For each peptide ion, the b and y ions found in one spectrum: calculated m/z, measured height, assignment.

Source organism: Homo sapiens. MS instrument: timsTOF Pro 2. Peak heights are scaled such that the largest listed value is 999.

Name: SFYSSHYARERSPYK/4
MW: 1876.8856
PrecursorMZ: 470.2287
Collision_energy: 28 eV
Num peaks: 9
468.257 864 y7(2+)
494.261 364 y4
503.775 614 y8(2+)
585.307 722 y9(2+)
653.836 823 y10(2+)
697.352 999 y11(2+)
740.868 864 y12(2+)
779.405 432 y6
822.400 891 y13(2+)

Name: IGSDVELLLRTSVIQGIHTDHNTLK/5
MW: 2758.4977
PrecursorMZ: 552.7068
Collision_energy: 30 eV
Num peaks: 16
258.145 764 b3
361.245 315 y3
414.714 684 y7(2+)
568.296 161 y10(2+)
612.346 570 y5
632.326 999 y11(2+)
642.862 396 b12(2+)
692.396 637 b13(2+)
714.367 804 b7
727.373 610 y6
738.402 825 y13(2+)
828.421 369 y7
910.492 127 y16(2+)
965.480 241 y8
1135.585 349 y10
1144.640 402 y20(2+)

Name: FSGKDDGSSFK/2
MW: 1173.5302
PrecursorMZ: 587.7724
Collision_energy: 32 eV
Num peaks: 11
294.181 837 y2
381.213 794 y3
468.245 367 y4
525.267 692 y5
535.251 521 b5
640.294 683 y6
650.278 999 b6
755.321 461 y7
883.416 290 y8
940.437 777 y9
1027.469 692 y10

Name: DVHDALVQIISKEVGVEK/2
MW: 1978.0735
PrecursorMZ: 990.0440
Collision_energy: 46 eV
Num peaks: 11
276.155 731 y2
432.245 634 y4
538.226 999 b5
651.310 708 b6
750.378 731 b7
875.483 529 y8
878.437 485 b8
991.521 492 b9
1104.605 738 b10
1229.710 626 y11
1547.843 67 b14

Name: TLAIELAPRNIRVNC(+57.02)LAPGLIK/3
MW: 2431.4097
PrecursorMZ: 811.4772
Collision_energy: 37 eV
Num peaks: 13
527.355 308 y5
712.424 239 b7
734.427 290 y13(2+)
809.477 391 b8
812.477 999 y14(2+)
861.478 141 b15(2+)
953.064 290 y17(2+)
953.538 138 b17(2+)
1030.575 340 b19(2+)
1074.128 235 y19(2+)
1087.117 384 b20(2+)
1143.659 232 b21(2+)
1166.188 286 y21(2+)

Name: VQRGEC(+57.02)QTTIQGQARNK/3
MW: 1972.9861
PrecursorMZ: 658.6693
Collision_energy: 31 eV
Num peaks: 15
261.156 782 y2
488.294 702 y4
508.286 203 y9(2+)
570.299 442 b5
616.353 644 y5
651.317 239 b11(2+)
673.374 427 y6
779.376 999 b14(2+)
801.433 840 y7
858.389 442 b7
914.448 680 b16(2+)
914.517 622 y8
1015.564 854 y9
1060.484 65 b9
1173.568 615 b10

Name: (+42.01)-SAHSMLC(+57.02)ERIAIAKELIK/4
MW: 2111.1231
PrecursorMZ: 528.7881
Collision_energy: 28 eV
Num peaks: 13
373.281 617 y3
425.178 843 b4
502.324 695 y4
556.218 648 b5
557.742 999 b9(2+)
614.284 835 b10(2+)
630.419 687 y5
649.803 702 b11(2+)
701.456 414 y6
706.345 663 b12(2+)
814.540 749 y7
888.000 773 y15(2+)
926.974 874 b16(2+)

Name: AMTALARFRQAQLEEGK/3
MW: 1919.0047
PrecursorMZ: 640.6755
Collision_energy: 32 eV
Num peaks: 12
204.134 371 y2
333.177 461 y3
729.904 214 b13(2+)
774.399 262 y7
794.425 43 b14(2+)
808.947 638 y14(2+)
858.946 999 b15(2+)
859.471 528 y15(2+)
862.460 276 b8
887.457 328 b16(2+)
902.458 304 y8
924.991 471 y16(2+)

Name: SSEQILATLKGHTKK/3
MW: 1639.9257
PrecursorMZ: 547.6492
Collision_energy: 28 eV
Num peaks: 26
304.114 287 b3
349.719 329 y6(2+)
376.255 262 y3
406.261 203 y7(2+)
432.173 532 b4
456.785 336 y8(2+)
492.303 999 y9(2+)
513.314 134 y4
536.306 344 b10(2+)
545.257 156 b5
548.846 448 y10(2+)
570.336 428 y5
605.388 918 y11(2+)
658.341 470 b6
669.417 339 y12(2+)
683.870 134 b13(2+)
698.431 180 y6
733.938 982 y13(2+)
747.917 188 b14(2+)
777.454 183 y14(2+)
811.515 180 y7
830.425 173 b8
912.562 180 y8
983.600 218 y9
1096.684 319 y10
1209.768 126 y11

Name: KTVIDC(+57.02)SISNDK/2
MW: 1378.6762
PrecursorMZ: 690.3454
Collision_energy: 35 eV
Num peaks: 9
463.215 917 y4
557.329 660 b5
576.299 834 y5
823.361 651 y7
938.388 403 y8
1051.472 806 y9
1150.541 999 y10
1233.578 495 b11
1251.589 596 y11

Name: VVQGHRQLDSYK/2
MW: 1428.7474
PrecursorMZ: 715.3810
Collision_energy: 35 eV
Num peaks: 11
384.224 774 b4
397.208 967 y3
521.283 580 b5
753.378 806 y6
805.443 644 b7
909.479 730 y7
918.527 569 b8
1033.554 999 b9
1103.559 559 y9
1120.586 763 b10
1283.649 107 b11

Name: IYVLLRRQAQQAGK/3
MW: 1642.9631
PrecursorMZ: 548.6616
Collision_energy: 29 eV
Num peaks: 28
204.134 54 y2
275.171 231 y3
277.155 188 b2
376.223 122 b3
403.230 47 y4
443.746 87 y8(2+)
457.800 82 b7(2+)
489.307 66 b4
521.797 70 y9(2+)
521.830 120 b8(2+)
531.289 38 y5
557.348 69 b9(2+)
578.339 172 y10(2+)
602.326 57 y6
602.391 47 b5
621.378 330 b10(2+)
634.881 217 y11(2+)
684.415 532 y12(2+)
685.407 462 b11(2+)
720.925 389 b12(2+)
730.384 44 y7
749.436 369 b13(2+)
758.492 46 b6
765.947 999 y13(2+)
886.485 40 y8
914.593 22 b7
1042.586 35 y9
1241.748 44 b10

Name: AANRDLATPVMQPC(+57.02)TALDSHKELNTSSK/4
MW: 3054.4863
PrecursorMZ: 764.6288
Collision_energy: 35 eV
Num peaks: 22
257.124 189 b3
321.177 301 y3
407.214 367 b8(2+)
413.226 294 b4
455.741 609 b9(2+)
505.275 999 b10(2+)
570.795 506 b11(2+)
641.337 318 b6
712.374 73 b7
765.892 476 y14(2+)
813.421 351 b8
845.907 367 y15(2+)
894.433 635 y16(2+)
906.489 152 y8
958.463 328 y17(2+)
1006.980 337 b19(2+)
1009.543 318 b10
1023.983 199 y18(2+)
1073.517 407 y19(2+)
1122.043 284 y20(2+)
1140.583 208 b11
1268.642 179 b12